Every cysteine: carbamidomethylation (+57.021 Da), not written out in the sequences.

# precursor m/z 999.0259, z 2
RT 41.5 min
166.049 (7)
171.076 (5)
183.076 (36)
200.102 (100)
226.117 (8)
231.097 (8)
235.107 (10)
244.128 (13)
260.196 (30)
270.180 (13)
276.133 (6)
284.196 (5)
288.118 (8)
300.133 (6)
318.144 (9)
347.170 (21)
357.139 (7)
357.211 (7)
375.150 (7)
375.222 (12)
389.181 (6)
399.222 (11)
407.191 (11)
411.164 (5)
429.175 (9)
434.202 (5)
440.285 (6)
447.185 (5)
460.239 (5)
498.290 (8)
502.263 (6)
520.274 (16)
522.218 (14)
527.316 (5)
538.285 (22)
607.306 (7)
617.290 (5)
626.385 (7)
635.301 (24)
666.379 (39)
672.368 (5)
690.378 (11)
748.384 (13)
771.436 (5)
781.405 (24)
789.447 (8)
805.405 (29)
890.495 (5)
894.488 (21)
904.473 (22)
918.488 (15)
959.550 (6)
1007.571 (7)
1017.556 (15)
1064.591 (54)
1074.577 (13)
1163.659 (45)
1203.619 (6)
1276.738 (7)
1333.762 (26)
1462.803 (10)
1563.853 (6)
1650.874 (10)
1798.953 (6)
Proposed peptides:
* AQFSTEGIVGLLDKYDIK | confident, 99%
Molecular formula: C91H145N21O29; Matched intensity: 67%; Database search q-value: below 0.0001; Source protein: Pentapeptide repeat protein (Fjoh_2486, A5FH08); Position in protein: 171-188
Ion assignments:
166.049 (7) [unassigned]
171.076 (5) [unassigned]
183.076 (36) [b2-NH3]
200.102 (100) [b2]
226.117 (8) [unassigned]
231.097 (8) [internal TE]
235.107 (10) [internal FS]
244.128 (13) [internal DK]
260.196 (30) [y2]
270.180 (13) [internal GIV]
276.133 (6) [internal QF]
284.196 (5) [internal GLL]
288.118 (8) [internal TEG]
300.133 (6) [unassigned]
318.144 (9) [unassigned]
347.170 (21) [b3]
357.139 (7) [unassigned]
357.211 (7) [y3-H2O]
375.150 (7) [internal STEG]
375.222 (12) [y3]
389.181 (6) [unassigned]
399.222 (11) [internal EGIV]
407.191 (11) [internal DKY]
411.164 (5) [unassigned]
429.175 (9) [unassigned]
434.202 (5) [b4]
440.285 (6) [unassigned]
447.185 (5) [unassigned]
460.239 (5) [unassigned]
498.290 (8) [unassigned]
502.263 (6) [unassigned]
520.274 (16) [y4-H2O]
522.218 (14) [internal DKYD]
527.316 (5) [unassigned]
538.285 (22) [y4]
607.306 (7) [unassigned]
617.290 (5) [unassigned]
626.385 (7) [unassigned]
635.301 (24) [unassigned]
666.379 (39) [y5]
672.368 (5) [unassigned]
690.378 (11) [unassigned]
748.384 (13) [unassigned]
771.436 (5) [unassigned]
781.405 (24) [y6]
789.447 (8) [unassigned]
805.405 (29) [unassigned]
890.495 (5) [unassigned]
894.488 (21) [y7]
904.473 (22) [unassigned]
918.488 (15) [unassigned]
959.550 (6) [unassigned]
1007.571 (7) [y8]
1017.556 (15) [unassigned]
1064.591 (54) [y9]
1074.577 (13) [unassigned]
1163.659 (45) [y10]
1203.619 (6) [unassigned]
1276.738 (7) [y11]
1333.762 (26) [y12]
1462.803 (10) [y13]
1563.853 (6) [y14]
1650.874 (10) [y15]
1798.953 (6) [unassigned]

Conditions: This sample is of Flavobacterium johnsoniae UW101 origin. Recorded for this sample: strain: UW101; material: soluble fraction; extract: SDS-PAGE gel bands, trypsin digest. Protein cleavage by trypsin. Instrument of acquisition: Orbitrap Fusion Lumos.